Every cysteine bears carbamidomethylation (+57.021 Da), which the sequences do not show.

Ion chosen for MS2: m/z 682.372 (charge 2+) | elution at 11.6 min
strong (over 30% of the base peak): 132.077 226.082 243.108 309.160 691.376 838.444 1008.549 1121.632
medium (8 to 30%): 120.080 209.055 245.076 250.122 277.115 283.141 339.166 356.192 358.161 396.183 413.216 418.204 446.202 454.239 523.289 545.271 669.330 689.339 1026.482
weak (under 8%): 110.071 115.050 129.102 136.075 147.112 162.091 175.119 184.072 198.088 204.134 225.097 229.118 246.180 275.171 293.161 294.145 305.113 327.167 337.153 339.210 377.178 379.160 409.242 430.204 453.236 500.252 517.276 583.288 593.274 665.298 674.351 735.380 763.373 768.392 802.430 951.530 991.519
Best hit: NQIGIFPANYVK (prob. 99%)
Modifications: none
Chemical formula: C64H98N16O17
Share of listed intensity explained: 62%
Bonds covered: 9 of 11
Observed mass: 1362.729 Da
Ions assigned: 243.11 -> b2 | 691.38 -> y6 | 1008.55 -> y9 | 838.44 -> y7 | 226.08 -> b2-NH3 | 1121.63 -> y10 | 356.19 -> b3 | 545.27 -> PANYV internal | 446.20 -> PANY internal | 413.22 -> b4 | 523.29 -> y4 | 283.14 -> PAN internal | 396.18 -> b4-NH3 | 339.17 -> b3-NH3 | 120.08 -> imm(F) | 377.18 -> NYV internal | 147.11 -> y1 | 129.10 -> y1-H2O | 409.24 -> y3 | 674.35 -> y6-NH3 | 951.53 -> y8 | 136.08 -> imm(Y) | 225.10 -> b2-H2O | 246.18 -> y2 | 430.20 -> FPAN internal | 991.52 -> y9-NH3

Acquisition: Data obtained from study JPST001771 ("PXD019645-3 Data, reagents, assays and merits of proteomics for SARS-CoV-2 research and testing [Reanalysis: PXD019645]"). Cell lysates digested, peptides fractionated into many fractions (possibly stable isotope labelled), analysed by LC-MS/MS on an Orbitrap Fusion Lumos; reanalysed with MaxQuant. Sample details: material: cells. enzyme=trypsin. For these measurements the instrument was Orbitrap Fusion Lumos.